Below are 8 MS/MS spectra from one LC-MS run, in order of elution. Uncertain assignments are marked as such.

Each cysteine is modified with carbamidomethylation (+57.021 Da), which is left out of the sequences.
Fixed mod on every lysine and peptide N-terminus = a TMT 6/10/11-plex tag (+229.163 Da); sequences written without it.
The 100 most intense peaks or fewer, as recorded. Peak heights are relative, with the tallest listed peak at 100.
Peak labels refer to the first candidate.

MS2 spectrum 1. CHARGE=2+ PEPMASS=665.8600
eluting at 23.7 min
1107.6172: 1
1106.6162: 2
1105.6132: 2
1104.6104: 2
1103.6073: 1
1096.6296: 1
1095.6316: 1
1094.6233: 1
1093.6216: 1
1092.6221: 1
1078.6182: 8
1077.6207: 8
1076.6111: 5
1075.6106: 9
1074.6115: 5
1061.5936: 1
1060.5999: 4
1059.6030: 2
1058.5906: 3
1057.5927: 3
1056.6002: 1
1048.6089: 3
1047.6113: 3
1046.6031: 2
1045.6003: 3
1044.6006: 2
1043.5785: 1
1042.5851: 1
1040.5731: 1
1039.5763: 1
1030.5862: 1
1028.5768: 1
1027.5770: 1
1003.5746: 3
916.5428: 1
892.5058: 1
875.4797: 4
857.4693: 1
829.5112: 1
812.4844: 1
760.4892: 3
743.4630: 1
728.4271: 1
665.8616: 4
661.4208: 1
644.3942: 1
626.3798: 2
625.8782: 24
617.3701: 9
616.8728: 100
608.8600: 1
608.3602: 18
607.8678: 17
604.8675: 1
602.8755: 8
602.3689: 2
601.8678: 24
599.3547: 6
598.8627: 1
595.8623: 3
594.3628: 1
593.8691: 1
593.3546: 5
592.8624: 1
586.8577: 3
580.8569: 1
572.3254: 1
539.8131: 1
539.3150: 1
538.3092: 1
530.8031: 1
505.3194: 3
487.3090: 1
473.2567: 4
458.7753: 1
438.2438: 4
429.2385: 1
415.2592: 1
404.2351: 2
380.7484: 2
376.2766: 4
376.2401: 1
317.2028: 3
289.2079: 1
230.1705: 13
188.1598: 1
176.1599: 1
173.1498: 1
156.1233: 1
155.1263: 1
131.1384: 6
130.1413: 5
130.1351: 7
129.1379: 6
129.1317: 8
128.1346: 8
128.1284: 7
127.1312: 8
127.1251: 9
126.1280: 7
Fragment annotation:
ion	m/z
y1 +K	376.28
y2 +E	505.32
y3 +R	661.42
y4 +V	760.49
y4(2+)	380.75
b1 +S	317.20
b2 +S	404.24
y2-18	487.31
y3-17	644.39
y4-17	743.46
y5-98	829.51
y5-98(2+)	415.26
y6-98	916.54
y6-98(2+)	458.78
b3-98	473.26
b4-98	572.33
b5-98	728.43
b6-98	857.47
b6-98(2+)	429.24
a1	289.21
a2	376.24
prec-98(2+)	616.87
prec(2+)	665.86
whole tag	230.17
reporter ion	126.13
reporter ion	127.13
reporter ion	127.13
reporter ion	128.13
reporter ion	128.13
reporter ion	129.13
reporter ion	129.14
reporter ion	130.14
reporter ion	130.14
reporter ion	131.14
prec-98(2+) 13C	617.37
Best hit: SSS[+79.9663]VREK
Confidence in the match: very strong, 99%
Theoretical neutral mass: 1329.7059 Da | Protein match: Nuclear polyadenylated RNA-binding protein NAB2, putative (PF3D7_0623100, C6KT67)

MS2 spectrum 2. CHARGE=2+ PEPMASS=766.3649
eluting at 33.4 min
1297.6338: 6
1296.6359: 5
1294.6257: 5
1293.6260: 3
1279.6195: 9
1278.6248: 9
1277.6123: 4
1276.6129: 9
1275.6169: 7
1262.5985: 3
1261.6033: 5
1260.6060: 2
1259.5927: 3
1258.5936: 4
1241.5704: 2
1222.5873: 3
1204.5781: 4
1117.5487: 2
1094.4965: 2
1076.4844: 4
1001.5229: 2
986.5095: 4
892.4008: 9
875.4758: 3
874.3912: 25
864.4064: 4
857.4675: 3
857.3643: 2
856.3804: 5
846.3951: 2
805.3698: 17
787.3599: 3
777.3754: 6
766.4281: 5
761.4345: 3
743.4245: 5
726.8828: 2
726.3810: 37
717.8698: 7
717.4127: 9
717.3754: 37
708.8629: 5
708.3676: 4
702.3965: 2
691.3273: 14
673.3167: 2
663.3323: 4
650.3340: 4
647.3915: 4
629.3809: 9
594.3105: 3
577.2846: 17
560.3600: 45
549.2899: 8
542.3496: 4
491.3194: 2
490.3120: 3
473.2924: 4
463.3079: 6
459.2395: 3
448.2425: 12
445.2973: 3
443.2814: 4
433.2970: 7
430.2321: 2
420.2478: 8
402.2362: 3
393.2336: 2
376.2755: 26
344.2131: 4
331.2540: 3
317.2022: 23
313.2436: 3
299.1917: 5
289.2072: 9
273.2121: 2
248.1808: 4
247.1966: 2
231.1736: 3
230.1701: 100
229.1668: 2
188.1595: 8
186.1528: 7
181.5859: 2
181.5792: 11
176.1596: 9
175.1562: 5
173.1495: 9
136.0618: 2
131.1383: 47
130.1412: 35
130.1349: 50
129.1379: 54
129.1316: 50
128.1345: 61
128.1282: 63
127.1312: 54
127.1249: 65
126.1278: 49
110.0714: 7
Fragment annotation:
ion	m/z
y1 +K	376.28
y2 +S	463.31
y3 +P	560.36
b1 +S	317.20
b2 +M	448.24
b3 +E	577.28
b4 +N	691.33
b5 +N	805.37
y2-18	445.30
y3-18	542.35
y4-98	629.38
y5-98	743.42
y6-98	857.47
y7-98	986.51
y8-98	1117.55
b2-18	430.23
b4-18	673.32
b5-18	787.36
b6-98	874.39
a1	289.21
a2	420.25
a3	549.29
a4	663.33
a5	777.38
prec-98(2+)	717.38
whole tag	230.17
reporter ion	126.13
reporter ion	127.12
reporter ion	127.13
reporter ion	128.13
reporter ion	128.13
reporter ion	129.13
reporter ion	129.14
reporter ion	130.13
reporter ion	130.14
reporter ion	131.14
whole tag 13C	231.17
Best hit: SMENNS[+79.9663]PSK
Confidence in the match: very strong, 99%
Theoretical neutral mass: 1530.7155 Da | Protein match: Single-strand telomeric DNA-binding protein GBP2, putative (PF3D7_1006800, Q8IJX3)

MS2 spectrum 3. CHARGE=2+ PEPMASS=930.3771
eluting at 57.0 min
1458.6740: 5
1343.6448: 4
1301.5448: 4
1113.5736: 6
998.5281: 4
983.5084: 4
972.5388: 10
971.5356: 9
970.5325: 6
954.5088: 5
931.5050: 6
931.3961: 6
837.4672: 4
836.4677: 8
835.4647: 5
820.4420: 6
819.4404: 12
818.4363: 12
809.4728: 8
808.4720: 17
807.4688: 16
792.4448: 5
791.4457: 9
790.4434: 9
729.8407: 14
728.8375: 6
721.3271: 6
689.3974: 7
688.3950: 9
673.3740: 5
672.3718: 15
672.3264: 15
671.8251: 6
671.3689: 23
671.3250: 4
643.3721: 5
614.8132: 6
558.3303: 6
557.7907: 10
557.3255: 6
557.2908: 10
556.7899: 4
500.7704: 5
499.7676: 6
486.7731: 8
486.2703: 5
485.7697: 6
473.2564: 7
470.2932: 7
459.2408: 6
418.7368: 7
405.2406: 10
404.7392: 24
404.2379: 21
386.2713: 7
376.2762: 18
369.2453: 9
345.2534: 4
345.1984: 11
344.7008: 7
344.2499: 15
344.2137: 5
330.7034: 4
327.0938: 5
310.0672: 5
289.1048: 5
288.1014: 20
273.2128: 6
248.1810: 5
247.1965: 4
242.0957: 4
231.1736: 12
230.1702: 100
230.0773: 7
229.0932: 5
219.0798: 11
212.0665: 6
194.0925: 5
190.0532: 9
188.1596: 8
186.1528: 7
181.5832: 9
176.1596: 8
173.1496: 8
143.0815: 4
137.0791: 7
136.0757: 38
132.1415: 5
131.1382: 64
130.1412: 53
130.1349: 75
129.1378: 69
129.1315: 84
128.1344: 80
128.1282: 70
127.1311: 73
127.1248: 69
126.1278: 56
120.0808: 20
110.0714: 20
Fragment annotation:
ion	m/z
b1 +R	386.27
b4 +TSN	688.40
b5 +F	835.46
b6 +Y	998.53
b6(2+)	499.77
b7(2+) +N	556.79
b9(2+) +ND	671.33
b10(2+) +D	728.84
y2-98	219.08
b2-17	470.29
b3-17	557.33
b4-17	671.37
b5-17	818.44
a5	807.47
a6	970.53
Imm-F	120.08
Imm-Y	136.08
whole tag	230.17
reporter ion	126.13
reporter ion	127.12
reporter ion	127.13
reporter ion	128.13
reporter ion	128.13
reporter ion	129.13
reporter ion	129.14
reporter ion	130.13
reporter ion	130.14
reporter ion	131.14
reporter ion 13C	132.14
Imm-Y 13C	137.08
whole tag 13C	231.17
b9(2+) 13C	671.83
b4-17 13C	672.37
b4-17 13C2	673.37
b4 13C	689.40
b5-17 13C	819.44
b5-17 13C2	820.44
Best hit: RTSNFYNNDDSS[+79.9663]M
Confidence in the match: strong, 85%
Could also be: RTSNFYNNDDS[+79.9663]SM (very weak, 10%)
Positional isomers that this scan does not fully resolve.
Theoretical neutral mass: 1858.7396 Da | Protein match: Uncharacterized protein (PF3D7_0807600, C0H4S8)

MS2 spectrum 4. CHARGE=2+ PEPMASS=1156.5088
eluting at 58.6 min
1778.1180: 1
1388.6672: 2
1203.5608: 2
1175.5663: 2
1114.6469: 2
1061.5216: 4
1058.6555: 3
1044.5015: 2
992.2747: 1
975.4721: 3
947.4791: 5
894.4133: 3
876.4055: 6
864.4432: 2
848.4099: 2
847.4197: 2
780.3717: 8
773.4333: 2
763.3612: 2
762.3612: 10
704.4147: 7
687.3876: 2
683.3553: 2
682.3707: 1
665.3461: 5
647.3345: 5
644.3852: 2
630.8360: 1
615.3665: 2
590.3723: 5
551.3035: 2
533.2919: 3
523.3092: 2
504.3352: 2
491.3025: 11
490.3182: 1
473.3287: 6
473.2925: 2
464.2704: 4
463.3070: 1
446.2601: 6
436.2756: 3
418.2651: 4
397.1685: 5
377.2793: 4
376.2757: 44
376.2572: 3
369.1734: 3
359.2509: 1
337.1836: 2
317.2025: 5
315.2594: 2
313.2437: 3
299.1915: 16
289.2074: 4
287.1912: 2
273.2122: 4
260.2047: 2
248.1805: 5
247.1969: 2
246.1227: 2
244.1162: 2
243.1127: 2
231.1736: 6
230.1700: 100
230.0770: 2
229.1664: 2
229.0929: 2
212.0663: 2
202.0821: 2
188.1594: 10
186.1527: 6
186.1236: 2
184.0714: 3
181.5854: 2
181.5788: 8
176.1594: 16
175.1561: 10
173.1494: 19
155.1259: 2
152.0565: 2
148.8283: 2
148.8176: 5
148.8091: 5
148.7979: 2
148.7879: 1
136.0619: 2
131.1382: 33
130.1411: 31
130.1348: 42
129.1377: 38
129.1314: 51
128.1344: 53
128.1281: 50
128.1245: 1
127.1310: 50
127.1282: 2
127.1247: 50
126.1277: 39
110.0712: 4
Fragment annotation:
ion	m/z
y1 +K	376.28
y2 +D	491.30
y3 +V	590.37
y4 +N	704.41
y5 +C	864.44
b1 +S	317.20
b2 +F	464.27
y1-17	359.25
y2-18	473.29
y4-17	687.39
y5-17	847.42
y6-64	947.48
y7-64	1061.52
y8-64	1175.57
b2-18	446.26
b3-98	533.29
b4-98	647.33
b5-98	762.36
b6-98	876.41
b7-98	975.47
b9-98	1203.56
a1	289.21
a2	436.28
whole tag	230.17
reporter ion	126.13
reporter ion	127.12
reporter ion	127.13
reporter ion	127.13
reporter ion	128.12
reporter ion	128.13
reporter ion	128.13
reporter ion	129.13
reporter ion	129.14
reporter ion	130.13
reporter ion	130.14
reporter ion	131.14
whole tag 13C	231.17
y1 13C	377.28
b5-98 13C	763.36
Best hit: SFS[+79.9663]NDNVNNM[+15.9949]CNVDK
Confidence in the match: moderate, 70%
Could also be: S[+79.9663]FSNDNVNNM[+15.9949]CNVDK (very weak, 30%)
Positional isomers that this scan does not fully resolve.
Protein match: Uncharacterized protein (PF3D7_0108300, Q8I259)

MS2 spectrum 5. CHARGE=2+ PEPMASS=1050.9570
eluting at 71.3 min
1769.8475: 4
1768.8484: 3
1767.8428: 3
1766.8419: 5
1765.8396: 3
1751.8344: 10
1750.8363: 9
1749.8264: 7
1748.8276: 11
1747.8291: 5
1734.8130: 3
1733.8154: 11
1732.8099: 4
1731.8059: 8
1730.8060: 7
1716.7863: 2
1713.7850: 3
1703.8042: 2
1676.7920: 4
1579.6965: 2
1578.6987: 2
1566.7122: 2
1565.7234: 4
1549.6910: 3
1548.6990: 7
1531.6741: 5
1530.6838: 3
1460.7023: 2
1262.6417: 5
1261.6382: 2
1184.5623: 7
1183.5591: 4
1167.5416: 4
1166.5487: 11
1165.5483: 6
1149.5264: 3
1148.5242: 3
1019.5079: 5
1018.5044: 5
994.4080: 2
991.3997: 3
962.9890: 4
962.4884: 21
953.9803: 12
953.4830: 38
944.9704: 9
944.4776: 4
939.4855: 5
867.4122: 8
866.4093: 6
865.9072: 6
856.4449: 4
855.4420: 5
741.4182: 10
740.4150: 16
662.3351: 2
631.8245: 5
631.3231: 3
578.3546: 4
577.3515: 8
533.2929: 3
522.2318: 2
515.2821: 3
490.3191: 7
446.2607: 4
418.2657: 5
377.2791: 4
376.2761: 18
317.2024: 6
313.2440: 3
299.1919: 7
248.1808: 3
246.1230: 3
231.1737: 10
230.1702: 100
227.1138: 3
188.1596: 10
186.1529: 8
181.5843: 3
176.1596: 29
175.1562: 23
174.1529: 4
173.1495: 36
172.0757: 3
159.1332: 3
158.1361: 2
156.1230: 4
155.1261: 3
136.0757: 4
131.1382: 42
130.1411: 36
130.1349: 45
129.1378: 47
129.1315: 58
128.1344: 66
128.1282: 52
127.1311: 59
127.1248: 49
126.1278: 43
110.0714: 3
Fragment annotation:
ion	m/z
y1 +K	376.28
y2 +N	490.32
y3 +S	577.35
y4 +Y	740.42
y5 +D	855.44
y6 +Y	1018.50
b1 +S	317.20
b2-18	446.26
b3-98	533.29
b4-98	662.34
Imm-Y	136.08
whole tag	230.17
reporter ion	126.13
reporter ion	127.12
reporter ion	127.13
reporter ion	128.13
reporter ion	128.13
reporter ion	129.13
reporter ion	129.14
reporter ion	130.13
reporter ion	130.14
reporter ion	131.14
whole tag 13C	231.17
y1 13C	377.28
y3 13C	578.35
y4 13C	741.42
y5 13C	856.44
y6 13C	1019.51
Best hit: SFS[+79.9663]ES[+79.9663]RYDYSNK
Confidence in the match: moderate, 80%
Could also be: SFS[+79.9663]ESRY[+79.9663]DYSNK (very weak, 5%)
Positional isomers that this scan does not fully resolve.
Protein match: peptidylprolyl isomerase (PF3D7_0812500, Q8IAW1)

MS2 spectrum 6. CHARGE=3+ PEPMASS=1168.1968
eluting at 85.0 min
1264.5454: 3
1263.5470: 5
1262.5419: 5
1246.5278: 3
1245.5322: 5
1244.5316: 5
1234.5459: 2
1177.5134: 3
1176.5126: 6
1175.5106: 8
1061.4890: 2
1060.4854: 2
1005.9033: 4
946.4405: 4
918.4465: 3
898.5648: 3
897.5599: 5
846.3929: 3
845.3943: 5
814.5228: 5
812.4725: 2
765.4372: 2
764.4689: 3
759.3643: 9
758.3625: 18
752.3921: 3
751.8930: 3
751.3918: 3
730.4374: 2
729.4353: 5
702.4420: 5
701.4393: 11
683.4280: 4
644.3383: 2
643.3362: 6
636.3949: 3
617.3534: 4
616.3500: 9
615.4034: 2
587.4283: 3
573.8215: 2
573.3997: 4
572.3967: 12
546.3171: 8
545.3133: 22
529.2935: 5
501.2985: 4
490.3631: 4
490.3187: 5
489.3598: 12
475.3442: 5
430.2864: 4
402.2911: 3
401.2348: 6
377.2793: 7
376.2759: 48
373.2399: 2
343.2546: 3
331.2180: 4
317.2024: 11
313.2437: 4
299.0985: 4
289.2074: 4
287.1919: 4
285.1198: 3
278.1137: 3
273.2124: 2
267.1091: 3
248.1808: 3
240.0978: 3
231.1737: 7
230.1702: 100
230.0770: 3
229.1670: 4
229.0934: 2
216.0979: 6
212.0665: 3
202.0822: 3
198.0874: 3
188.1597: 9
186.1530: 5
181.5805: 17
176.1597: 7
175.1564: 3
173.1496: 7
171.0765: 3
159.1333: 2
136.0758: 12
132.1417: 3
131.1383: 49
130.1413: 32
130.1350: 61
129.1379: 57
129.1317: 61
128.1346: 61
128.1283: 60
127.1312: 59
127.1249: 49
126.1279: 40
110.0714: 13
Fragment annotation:
ion	m/z
y1 +K	376.28
y2 +L	489.36
y3 +M[+15.9949]	636.39
y4 +E	765.44
b1 +G	287.19
b2 +N	401.23
b3 +Q	529.29
b4 +N	643.34
b5 +D	758.36
b6 +S	845.39
b7 +T	946.44
b8 +N	1060.49
b9 +D	1175.51
b10 +S	1262.54
y3-64	572.40
y4-64	701.44
y5-64	814.52
b10-18	1244.53
a2	373.24
a3	501.30
a7	918.45
a10	1234.55
Imm-Y	136.08
whole tag	230.17
reporter ion	126.13
reporter ion	127.12
reporter ion	127.13
reporter ion	128.13
reporter ion	128.13
reporter ion	129.13
reporter ion	129.14
reporter ion	130.14
reporter ion	130.14
reporter ion	131.14
reporter ion 13C	132.14
whole tag 13C	231.17
y1 13C	377.28
y2 13C	490.36
y3-64 13C	573.40
b4 13C	644.34
y4-64 13C	702.44
b5 13C	759.36
b6 13C	846.39
b8 13C	1061.49
b9 13C	1176.51
b9 13C2	1177.51
b10-18 13C	1245.53
b10-18 13C2	1246.53
b10 13C	1263.55
b10 13C2	1264.55
Best hit: GNQNDSTNDSIYNTSSNNSS[+79.9663]NTLEM[+15.9949]LK
Confidence in the match: very weak, 20%
Could also be: GNQNDSTNDSIYNTSSNNSSNT[+79.9663]LEM[+15.9949]LK (very weak, 20%); GNQNDSTNDSIYNTSSNNS[+79.9663]SNTLEM[+15.9949]LK (very weak, 20%); GNQNDSTNDSIYNTS[+79.9663]SNNSSNTLEM[+15.9949]LK (very weak, 10%)
Positional isomers that this scan does not fully resolve.

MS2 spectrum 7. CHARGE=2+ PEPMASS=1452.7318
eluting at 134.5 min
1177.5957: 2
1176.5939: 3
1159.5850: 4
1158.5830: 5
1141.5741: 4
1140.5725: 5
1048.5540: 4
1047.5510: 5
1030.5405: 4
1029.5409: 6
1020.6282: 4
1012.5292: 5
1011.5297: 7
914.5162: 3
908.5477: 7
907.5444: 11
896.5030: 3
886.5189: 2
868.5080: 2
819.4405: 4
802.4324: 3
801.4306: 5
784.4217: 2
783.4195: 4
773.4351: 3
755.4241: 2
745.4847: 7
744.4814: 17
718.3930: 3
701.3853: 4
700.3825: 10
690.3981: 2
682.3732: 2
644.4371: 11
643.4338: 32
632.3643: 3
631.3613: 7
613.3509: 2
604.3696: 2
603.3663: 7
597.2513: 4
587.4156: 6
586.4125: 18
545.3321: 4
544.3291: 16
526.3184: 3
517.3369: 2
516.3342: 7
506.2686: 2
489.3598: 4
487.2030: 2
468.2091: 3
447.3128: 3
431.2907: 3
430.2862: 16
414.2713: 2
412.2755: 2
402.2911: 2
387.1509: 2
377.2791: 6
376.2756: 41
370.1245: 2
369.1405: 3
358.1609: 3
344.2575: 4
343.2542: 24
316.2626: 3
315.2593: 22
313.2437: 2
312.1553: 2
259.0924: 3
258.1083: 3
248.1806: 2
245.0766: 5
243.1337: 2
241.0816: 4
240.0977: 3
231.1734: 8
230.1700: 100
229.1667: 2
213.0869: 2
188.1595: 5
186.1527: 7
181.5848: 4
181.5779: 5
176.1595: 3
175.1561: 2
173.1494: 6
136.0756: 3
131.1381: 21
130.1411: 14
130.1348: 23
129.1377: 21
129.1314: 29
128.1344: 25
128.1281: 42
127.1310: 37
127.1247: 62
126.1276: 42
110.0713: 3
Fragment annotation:
ion	m/z
y1 +K	376.28
y2 +L	489.36
y3 +P	586.41
y4 +G	643.43
y5 +T	744.48
y6 +Y	907.54
y7 +L	1020.63
b1 +I	343.25
b2 +S	430.29
b3 +N	544.33
b4 +S	631.36
b5 +S	718.39
b2-18	412.28
b3-18	526.32
b4-18	613.35
b5-18	700.38
b6-98	801.43
b7-98	914.52
b8-98	1029.54
b9-98	1158.58
a1	315.26
a2	402.29
a3	516.33
a4	603.37
a5	690.40
int(EQ-18)	240.10
int(EE-18)	241.08
int(EI)	243.13
int(DE)	245.08
int(EQ)	258.11
int(EE)	259.09
int(IDE)	358.16
int(EEQ-18)	369.14
int(EEQ)	387.15
int(DEIE)	487.20
Imm-Y	136.08
whole tag	230.17
reporter ion	126.13
reporter ion	127.12
reporter ion	127.13
reporter ion	128.13
reporter ion	128.13
reporter ion	129.13
reporter ion	129.14
reporter ion	130.13
reporter ion	130.14
reporter ion	131.14
whole tag 13C	231.17
a1 13C	316.26
b1 13C	344.26
y1 13C	377.28
b2 13C	431.29
a3 13C	517.34
b3 13C	545.33
y3 13C	587.42
a4 13C	604.37
b4 13C	632.36
y4 13C	644.44
b5-18 13C	701.39
y5 13C	745.48
b6-98 13C	802.43
y6 13C	908.55
b8-98 13C	1030.54
b9-98 13C	1159.59
Best hit: ISNSST[+79.9663]IDEIEEEQLYTGPLK
Confidence in the match: strong, 85%
Could also be: ISNSS[+79.9663]TIDEIEEEQLYTGPLK (very weak, 10%)
Positional isomers that this scan does not fully resolve.
Theoretical neutral mass: 2903.4459 Da | Protein match: DNA repair protein RAD51 homolog (PF3D7_1107400, Q8IIS8)

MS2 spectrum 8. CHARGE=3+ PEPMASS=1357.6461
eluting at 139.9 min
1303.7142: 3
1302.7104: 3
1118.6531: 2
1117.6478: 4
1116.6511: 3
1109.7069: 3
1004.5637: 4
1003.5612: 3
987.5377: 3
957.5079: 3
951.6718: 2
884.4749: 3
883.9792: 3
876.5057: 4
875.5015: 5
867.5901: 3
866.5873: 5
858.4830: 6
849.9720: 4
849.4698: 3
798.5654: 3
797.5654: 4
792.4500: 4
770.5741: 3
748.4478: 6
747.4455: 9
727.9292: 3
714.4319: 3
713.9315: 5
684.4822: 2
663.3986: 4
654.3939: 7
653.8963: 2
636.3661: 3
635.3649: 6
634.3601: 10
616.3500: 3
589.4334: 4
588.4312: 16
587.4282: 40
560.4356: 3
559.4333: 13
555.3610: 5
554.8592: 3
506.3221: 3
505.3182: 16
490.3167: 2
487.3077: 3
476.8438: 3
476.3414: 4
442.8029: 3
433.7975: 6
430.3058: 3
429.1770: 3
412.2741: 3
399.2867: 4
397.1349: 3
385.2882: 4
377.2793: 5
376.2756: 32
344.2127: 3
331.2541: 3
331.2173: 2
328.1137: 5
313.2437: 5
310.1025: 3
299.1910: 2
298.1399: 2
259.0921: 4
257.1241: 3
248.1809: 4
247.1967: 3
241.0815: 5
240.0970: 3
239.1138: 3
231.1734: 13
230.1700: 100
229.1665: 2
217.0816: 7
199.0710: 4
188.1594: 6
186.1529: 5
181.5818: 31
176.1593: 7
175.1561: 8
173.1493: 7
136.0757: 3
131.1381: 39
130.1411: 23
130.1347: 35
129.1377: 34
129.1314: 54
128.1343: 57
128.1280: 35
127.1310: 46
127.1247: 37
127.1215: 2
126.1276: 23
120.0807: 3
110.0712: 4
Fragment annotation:
ion	m/z
y1 +K	376.28
y2 +E	505.32
y3 +E	634.36
y4 +L	747.45
y5 +Q	875.50
y6 +Q	1003.56
y7 +I	1116.65
y9 +AD	1302.71
b1 +K	587.43
b2 +P	684.48
b3 +L	797.57
b3(2+)	399.29
y2-18	487.31
y3-18	616.35
y5-17	858.48
b4-98	866.59
b4-98(2+)	433.80
b6-98(2+)	554.86
a1	559.43
Imm-F	120.08
whole tag	230.17
reporter ion	126.13
reporter ion	127.12
reporter ion	127.12
reporter ion	127.13
reporter ion	128.13
reporter ion	128.13
reporter ion	129.13
reporter ion	129.14
reporter ion	130.13
reporter ion	130.14
reporter ion	131.14
whole tag 13C	231.17
y1 13C	377.28
y2 13C	506.32
a1 13C	560.44
b1 13C	588.43
b1 13C2	589.43
y3 13C	635.36
y3 13C2	636.37
y4 13C	748.45
b3 13C	798.57
b4-98 13C	867.59
y5 13C	876.51
y7 13C	1117.65
y7 13C2	1118.65
y9 13C	1303.71
Best hit: KPLS[+79.9663]IEESFENSEESEES[+79.9663]VADIQQLEEK
Confidence in the match: very weak, 30%
Could also be: KPLS[+79.9663]IEESFENS[+79.9663]EESEESVADIQQLEEK (very weak, 25%); KPLS[+79.9663]IEESFENSEES[+79.9663]EESVADIQQLEEK (very weak, 25%); KPLS[+79.9663]IEES[+79.9663]FENSEESEESVADIQQLEEK (very weak, 15%)
Positional isomers that this scan does not fully resolve.
Protein match: Calmodulin (PF3D7_1246400, Q8I4W8)

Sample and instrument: The specimen is from Plasmodium falciparum 3D7. Saponin-lysed schizont pellets, urea lysis, LysC/trypsin digestion, TMT10plex labelling and pooling, SMOAC (TiO2 then Fe-NTA) phosphopeptide enrichment, basic reversed-phase fractionation; Orbitrap Eclipse with HCD MS2 or SPS-MS3 acquisition. Conditions of this sample: strain: 3D7 DiCre PP7-HA:loxP; material: schizonts (saponin-lysed parasite pellet); medium: RPMI 1640 with Albumax II in human erythrocytes; extract: SMOAC phosphopeptide enrichment, basic reversed-phase fractionation; tmt channels: vehicle (DMSO) vs rapamycin-induced PP7 disruption, 5 each; fraction: fraction 4. Cleavage enzyme: trypsin. Acquired on Orbitrap Eclipse with HCD.